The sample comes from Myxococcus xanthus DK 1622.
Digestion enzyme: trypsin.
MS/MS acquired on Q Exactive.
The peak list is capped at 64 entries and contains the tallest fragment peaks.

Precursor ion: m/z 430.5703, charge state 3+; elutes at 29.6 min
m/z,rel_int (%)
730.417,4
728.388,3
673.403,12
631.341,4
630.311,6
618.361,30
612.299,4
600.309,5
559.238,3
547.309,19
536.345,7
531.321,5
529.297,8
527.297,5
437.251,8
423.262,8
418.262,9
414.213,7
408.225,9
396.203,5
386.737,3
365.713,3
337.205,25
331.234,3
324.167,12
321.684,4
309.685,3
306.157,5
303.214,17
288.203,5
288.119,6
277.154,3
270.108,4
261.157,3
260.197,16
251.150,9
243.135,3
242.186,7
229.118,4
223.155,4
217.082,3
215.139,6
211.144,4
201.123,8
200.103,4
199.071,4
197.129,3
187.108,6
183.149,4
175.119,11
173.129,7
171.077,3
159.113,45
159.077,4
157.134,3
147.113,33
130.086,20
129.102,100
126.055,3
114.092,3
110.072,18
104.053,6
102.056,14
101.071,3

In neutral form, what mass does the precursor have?
Mass (neutral) 1288.689 Da, computed as (m/z − 1.00728) × 3.

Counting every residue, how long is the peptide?
Number of residues: 12.

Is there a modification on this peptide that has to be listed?
Modifications to report: none.

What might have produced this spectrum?
VKEGESIESALK
Chance of being right: 99%

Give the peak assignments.
ion	m/z
y1-H2O	129.102
y1	147.113
y1-NH3	130.086
y5	547.309
y2	260.197
immonium E	102.056
y4	418.262
y4-NH3^2	201.123
y5-H2O	529.297
y2-H2O	242.186
b6	630.311
int. ESA	288.119
int. ESA-H2O	270.108
b6-H2O	612.299
b2-NH3	211.144
y3	331.234

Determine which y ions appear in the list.
y1, y2, y3, y4 and y5.

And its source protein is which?
Small ribosomal subunit protein bS21 (rpsU, Q1D1W9), residues 6 to 17.

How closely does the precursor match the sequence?
Calculation gives m/z 430.5698, hence an error of +1.3 ppm.